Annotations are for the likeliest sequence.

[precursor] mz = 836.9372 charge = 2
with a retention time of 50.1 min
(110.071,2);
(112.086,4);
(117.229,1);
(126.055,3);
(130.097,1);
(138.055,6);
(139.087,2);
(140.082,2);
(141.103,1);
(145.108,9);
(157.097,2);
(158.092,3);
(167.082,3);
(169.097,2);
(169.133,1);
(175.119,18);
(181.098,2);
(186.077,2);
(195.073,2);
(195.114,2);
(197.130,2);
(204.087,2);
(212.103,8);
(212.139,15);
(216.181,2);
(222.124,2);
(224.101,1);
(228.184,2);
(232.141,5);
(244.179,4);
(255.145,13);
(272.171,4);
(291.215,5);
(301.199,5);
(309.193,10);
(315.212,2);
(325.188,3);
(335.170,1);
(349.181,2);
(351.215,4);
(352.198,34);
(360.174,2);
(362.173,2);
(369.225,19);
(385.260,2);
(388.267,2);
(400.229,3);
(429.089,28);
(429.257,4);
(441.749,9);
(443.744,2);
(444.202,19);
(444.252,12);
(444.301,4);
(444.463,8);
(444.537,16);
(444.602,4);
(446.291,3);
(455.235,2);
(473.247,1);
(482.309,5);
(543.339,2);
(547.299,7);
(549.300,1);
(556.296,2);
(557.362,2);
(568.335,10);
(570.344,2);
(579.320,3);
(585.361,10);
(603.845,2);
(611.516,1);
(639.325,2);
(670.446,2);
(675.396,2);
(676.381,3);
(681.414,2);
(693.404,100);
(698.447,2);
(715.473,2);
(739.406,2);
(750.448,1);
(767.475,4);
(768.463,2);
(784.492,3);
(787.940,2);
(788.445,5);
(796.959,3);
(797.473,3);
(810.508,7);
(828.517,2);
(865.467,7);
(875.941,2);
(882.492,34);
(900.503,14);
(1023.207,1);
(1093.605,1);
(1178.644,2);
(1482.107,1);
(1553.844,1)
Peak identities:
175.119 → y1 +R
272.171 → y2 +P
369.225 → y3 +P
482.309 → y4 +L
693.404 → y6 +PN
244.179 → b1 +(+144.10)-V
315.212 → b2 +A
429.257 → b3 +N
585.361 → b4 +R
698.447 → b5 +I
158.092 → y1-NH3
255.145 → y2-NH3
351.215 → y3-H2O
352.198 → y3-NH3
579.320 → y5-NH3
676.381 → y6-NH3
568.335 → b4-NH3
681.414 → b5-NH3
767.475 → b6-H3PO4
882.492 → b7-H3PO4
441.749 → b7-H3PO4^2+
1093.605 → b9-H3PO4
547.299 → b9-H3PO4^2+
603.845 → b10-H3PO4^2+
216.181 → a1
557.362 → a4
670.446 → a5
787.940 → precursor-H3PO4^2+
195.114 → internal PP
212.103 → internal PN
325.188 → internal PNL
112.086 → imm R-NH3
145.108 → cleaved tag
ID: (+144.10)-VANRIS(+79.97)DPNLPPR (secure)
Chemical formula: C66[13C]3H118N22[15N]O23P
Monoisotopic mass: 1671.8580 Da
Matched intensity: 56%
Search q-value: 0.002
Species: Homo sapiens

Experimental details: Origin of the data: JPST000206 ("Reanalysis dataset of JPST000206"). The material is from Homo sapiens. Sample conditions: strain: HCT116; material: cells; extract: IMAC phosphopeptide enrichment; itraq mix: metastatic clone (116, 117) and non-metastatic parent clone (114, 115). Proteolytic enzyme: trypsin. Mass spectrometer: LTQ Orbitrap Velos.